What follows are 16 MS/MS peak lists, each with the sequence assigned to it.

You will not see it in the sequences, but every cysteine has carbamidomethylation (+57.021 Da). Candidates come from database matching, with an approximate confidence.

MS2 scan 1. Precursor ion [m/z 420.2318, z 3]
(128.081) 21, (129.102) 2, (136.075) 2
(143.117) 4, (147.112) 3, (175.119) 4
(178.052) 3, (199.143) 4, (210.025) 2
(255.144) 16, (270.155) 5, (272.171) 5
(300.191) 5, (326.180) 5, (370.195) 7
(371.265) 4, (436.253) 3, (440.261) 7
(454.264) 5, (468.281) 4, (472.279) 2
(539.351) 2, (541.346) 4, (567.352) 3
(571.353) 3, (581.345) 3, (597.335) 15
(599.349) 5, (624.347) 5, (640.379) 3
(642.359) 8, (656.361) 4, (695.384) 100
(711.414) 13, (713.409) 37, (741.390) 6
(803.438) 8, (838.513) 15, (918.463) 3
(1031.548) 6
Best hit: GGILDYKDHLK (highly likely)
Intensity explained: 8% | Bonds covered: 5 of 10
Peaks accounted for:
y1-H2O	129.102
immonium Y	136.075
y1	147.112
y5	640.379
y6	803.438
y7	918.463
y8	1031.548

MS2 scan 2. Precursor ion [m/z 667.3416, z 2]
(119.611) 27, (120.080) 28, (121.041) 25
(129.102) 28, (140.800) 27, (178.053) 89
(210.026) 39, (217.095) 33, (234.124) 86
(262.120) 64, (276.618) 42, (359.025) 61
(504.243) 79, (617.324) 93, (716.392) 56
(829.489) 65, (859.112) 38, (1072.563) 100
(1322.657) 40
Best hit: NFNELVLDQNK (almost certain)
Intensity explained: 59% | Bonds covered: 5 of 10
Peaks accounted for:
immonium F	120.080
y1-H2O	129.102
a2	234.124
b2	262.120
y4	504.243
y5	617.324
y6	716.392
y7	829.489
y9	1072.563

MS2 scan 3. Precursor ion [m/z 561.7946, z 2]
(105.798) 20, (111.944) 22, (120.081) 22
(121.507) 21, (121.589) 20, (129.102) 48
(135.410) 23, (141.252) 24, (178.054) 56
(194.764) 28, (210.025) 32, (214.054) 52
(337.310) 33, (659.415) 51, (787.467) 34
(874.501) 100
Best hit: TM(ox)SQVLQATK (highly likely)
Intensity explained: 40% | Bonds covered: 3 of 9 | Source protein: Nuclear pore complex protein Nup93-1 (Nup93-1, Q9XZ06)
Peaks accounted for:
y1-H2O	129.102
y6	659.415
y7	787.467
y8	874.501

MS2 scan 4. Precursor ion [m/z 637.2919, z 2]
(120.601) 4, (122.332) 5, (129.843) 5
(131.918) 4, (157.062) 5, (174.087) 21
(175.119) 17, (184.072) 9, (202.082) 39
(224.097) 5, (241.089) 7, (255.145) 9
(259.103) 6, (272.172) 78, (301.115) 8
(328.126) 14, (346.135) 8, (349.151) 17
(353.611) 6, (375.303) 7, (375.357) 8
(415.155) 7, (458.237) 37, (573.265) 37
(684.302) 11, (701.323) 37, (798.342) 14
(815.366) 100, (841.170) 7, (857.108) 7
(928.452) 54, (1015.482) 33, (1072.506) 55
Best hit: NSGSLNQDGEPR (almost certain)
Intensity explained: 87% | Bonds covered: 9 of 11 | Source protein: H(+)-transporting two-sector ATPase (Vha68-3, Q9VK47)
Peaks accounted for:
a2	174.087
y1	175.119
b2-H2O	184.072
b2	202.082
y2-NH3	255.145
b3	259.103
y2	272.172
internal QDG	301.115
b4-H2O	328.126
b4	346.135
internal NQDG	415.155
y4	458.237
b6	573.265
b7-NH3	684.302
b7	701.323
b8-H2O	798.342
y7	815.366
y8	928.452
y9	1015.482
y10	1072.506

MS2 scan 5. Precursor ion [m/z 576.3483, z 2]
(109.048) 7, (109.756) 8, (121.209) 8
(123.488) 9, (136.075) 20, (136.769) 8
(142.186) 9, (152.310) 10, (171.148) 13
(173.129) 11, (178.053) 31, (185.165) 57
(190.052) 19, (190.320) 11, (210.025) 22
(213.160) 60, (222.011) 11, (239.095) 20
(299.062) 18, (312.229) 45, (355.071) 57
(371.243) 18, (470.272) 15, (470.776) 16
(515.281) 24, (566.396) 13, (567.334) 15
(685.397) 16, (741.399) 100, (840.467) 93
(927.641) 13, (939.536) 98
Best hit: IVVVSSLAHAR (highly likely)
Intensity explained: 57% | Bonds covered: 4 of 10
Peaks accounted for:
a2	185.165
b2	213.160
b3	312.229
y9++	470.272
y9++ isotope	470.776
y5	567.334
y7	741.399
y8	840.467
y9	939.536

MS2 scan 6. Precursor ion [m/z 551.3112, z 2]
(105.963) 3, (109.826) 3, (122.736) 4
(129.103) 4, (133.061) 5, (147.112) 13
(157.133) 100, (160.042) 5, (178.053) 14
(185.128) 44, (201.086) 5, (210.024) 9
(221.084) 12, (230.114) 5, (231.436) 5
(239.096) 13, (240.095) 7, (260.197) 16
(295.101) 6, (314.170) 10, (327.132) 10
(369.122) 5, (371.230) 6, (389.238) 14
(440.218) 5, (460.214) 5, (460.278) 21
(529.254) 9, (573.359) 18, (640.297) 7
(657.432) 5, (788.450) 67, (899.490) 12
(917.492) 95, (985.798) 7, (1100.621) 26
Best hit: ALESQLAELK (almost certain)
Intensity explained: 72% | Bonds covered: 7 of 9 | Source protein: Myosin heavy chain, non-muscle (zip, Q99323)
Peaks accounted for:
y1-H2O	129.103
y1	147.112
a2	157.133
b2	185.128
internal AE	201.086
y2	260.197
b3	314.170
y3-H2O	371.230
y3	389.238
y4	460.278
y5	573.359
y7	788.450
y8-H2O	899.490
y8	917.492

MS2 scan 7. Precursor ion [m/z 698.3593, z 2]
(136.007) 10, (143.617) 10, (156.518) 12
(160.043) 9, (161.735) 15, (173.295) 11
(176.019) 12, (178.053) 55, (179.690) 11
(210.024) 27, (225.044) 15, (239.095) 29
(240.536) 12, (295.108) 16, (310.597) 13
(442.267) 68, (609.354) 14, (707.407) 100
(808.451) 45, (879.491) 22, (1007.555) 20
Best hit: GETTQATPPAPPTK (highly likely)
Intensity explained: 48% | Bonds covered: 5 of 13 | Source protein: Caprin homolog (Capr, Q9I7D3)
Peaks accounted for:
y4	442.267
y7	707.407
y8	808.451
y9	879.491
y10	1007.555

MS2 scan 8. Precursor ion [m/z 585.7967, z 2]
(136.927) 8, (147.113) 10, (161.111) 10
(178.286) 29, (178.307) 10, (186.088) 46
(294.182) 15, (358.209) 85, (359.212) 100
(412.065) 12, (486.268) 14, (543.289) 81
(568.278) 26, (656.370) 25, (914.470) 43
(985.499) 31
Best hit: ANAGSNIGGPNAK (almost certain)
Intensity explained: 46% | Bonds covered: 6 of 12 | Source protein: LD07162p (vig, Q9V426)
Peaks accounted for:
y1	147.113
b2	186.088
y5	486.268
y6	543.289
y7	656.370
y10	914.470
y11	985.499

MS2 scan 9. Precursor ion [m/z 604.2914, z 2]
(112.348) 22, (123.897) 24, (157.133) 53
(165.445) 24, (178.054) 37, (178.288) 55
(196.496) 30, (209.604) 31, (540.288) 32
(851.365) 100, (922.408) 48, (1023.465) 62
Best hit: AITAGGSDCSLR (highly likely)
Intensity explained: 51% | Bonds covered: 3 of 11 | Source protein: LD17611p (U3-55K, Q8MSW9)
Peaks accounted for:
a2	157.133
y8	851.365
y9	922.408
y10	1023.465

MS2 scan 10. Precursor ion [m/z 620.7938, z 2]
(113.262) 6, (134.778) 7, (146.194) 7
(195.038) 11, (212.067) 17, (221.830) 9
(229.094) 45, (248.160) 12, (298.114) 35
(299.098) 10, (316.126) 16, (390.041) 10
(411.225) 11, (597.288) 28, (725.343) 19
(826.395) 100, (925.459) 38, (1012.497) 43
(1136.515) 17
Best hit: NNSVTQADYTK (almost certain)
Intensity explained: 85% | Bonds covered: 7 of 10 | Source protein: Polychaetoid, isoform O (pyd, A0A0B4K6Y7)
Peaks accounted for:
b2-NH3	212.067
b2	229.094
y2	248.160
b3-H2O	298.114
b3-NH3	299.098
b3	316.126
y3	411.225
y5	597.288
y6	725.343
y7	826.395
y8	925.459
y9	1012.497

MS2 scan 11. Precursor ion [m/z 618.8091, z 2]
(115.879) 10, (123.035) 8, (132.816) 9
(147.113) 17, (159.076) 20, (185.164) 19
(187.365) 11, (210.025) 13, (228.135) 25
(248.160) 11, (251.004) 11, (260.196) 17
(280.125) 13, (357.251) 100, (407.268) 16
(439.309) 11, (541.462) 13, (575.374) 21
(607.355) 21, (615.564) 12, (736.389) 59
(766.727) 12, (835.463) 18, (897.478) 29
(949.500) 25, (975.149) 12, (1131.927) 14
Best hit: TGENVEEAFLK (almost certain)
Intensity explained: 35% | Bonds covered: 8 of 10
Peaks accounted for:
y1	147.113
b2	159.076
y2	260.196
y3	407.268
y5	607.355
y6	736.389
y7	835.463
y8	949.500

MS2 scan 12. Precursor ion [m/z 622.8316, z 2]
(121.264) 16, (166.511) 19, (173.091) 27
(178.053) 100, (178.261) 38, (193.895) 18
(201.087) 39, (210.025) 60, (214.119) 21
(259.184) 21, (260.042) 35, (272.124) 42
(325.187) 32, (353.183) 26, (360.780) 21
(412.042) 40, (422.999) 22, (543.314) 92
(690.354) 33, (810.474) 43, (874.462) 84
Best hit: EAAVALM(ox)PAVEK (highly likely)
Intensity explained: 47% | Bonds covered: 5 of 11
Peaks accounted for:
a2	173.091
b2	201.087
b3	272.124
b4-H2O	353.183
y5	543.314
y6	690.354
y8-CH4SO	810.474
y8	874.462

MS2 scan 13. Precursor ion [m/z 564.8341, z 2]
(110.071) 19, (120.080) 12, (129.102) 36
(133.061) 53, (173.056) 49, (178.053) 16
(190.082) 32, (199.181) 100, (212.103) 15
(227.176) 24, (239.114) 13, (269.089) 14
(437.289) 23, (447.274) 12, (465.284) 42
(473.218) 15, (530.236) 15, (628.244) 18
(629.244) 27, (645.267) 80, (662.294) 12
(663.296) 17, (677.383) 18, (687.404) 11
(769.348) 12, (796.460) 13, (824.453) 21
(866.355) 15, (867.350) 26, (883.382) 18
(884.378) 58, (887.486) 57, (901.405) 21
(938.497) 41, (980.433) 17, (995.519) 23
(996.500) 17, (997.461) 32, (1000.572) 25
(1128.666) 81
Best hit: KLAEAEINLK (highly likely)
Intensity explained: 18% | Bonds covered: 3 of 9 | Source protein: FI21813p1 (FBpp0074674, Q9VW70)
Peaks accounted for:
y1-H2O	129.102
y6	687.404
y8	887.486
y9	1000.572
parent	1128.666

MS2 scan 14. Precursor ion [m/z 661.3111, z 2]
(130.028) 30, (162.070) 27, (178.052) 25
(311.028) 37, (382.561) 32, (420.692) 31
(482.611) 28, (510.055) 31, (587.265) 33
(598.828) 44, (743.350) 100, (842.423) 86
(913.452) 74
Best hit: SSSFAVGSFNYR (highly likely)
Intensity explained: 45% | Bonds covered: 3 of 11 | Source protein: ER membrane protein complex subunit 1 (EMC1, Q9VHY6)
Peaks accounted for:
y6	743.350
y7	842.423
y8	913.452

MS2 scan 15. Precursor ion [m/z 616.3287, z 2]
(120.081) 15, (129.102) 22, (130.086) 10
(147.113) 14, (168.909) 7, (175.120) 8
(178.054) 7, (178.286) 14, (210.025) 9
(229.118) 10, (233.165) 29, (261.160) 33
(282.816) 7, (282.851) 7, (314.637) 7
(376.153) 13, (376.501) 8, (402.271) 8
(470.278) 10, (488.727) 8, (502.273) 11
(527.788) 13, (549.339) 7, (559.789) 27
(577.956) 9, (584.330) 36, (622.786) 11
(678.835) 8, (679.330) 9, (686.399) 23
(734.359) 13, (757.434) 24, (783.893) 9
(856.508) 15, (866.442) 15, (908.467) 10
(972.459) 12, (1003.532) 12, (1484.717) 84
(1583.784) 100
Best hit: IDM(ox)VAHFAALK (almost certain)
Intensity explained: 41% | Bonds covered: 9 of 10 | Source protein: UDP-glucose 4-epimerase (Gale, Q9W0P5)
Peaks accounted for:
immonium F	120.081
y1-H2O	129.102
y1-NH3	130.086
y1	147.113
b2	229.118
b3	376.153
y4	402.271
y9++	502.273
y10-CH4SO++	527.788
y5	549.339
y10++	559.789
parent-CH4SO++	584.330
y6	686.399
y7	757.434
y8	856.508
b9-CH4SO	908.467
b9	972.459
y9	1003.532

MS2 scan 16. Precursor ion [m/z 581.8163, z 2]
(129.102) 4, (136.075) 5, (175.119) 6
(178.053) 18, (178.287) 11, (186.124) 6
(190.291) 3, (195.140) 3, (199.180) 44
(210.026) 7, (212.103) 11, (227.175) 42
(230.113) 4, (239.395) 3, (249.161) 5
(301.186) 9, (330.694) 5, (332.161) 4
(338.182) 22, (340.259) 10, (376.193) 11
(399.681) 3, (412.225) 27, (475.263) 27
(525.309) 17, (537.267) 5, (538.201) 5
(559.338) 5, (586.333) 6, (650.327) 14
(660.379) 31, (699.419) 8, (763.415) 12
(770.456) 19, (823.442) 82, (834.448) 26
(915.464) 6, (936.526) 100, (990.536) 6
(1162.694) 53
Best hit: ATGVAISM(ox)VAAR (highly likely)
Intensity explained: 15% | Bonds covered: 6 of 11 | Source protein: LP17136p (LP06294.5prime, Q9W3W9)
Peaks accounted for:
y1	175.119
b3-H2O	212.103
b3	230.113
y6-CH4SO	586.333
y6	650.327
y7	763.415
y8-CH4SO	770.456
y8	834.448
y10	990.536

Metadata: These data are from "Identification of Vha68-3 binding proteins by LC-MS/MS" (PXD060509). Species: Drosophila melanogaster. Experimental condition: strain: S2 cell line; material: cells; extract: anti-HA immunoprecipitate, in-gel digest. Cleavage enzyme: trypsin. Spectrometer: Orbitrap Fusion Lumos. The peak lists were processed by MaxQuant, which moves fragments of known charge to their 1+ m/z.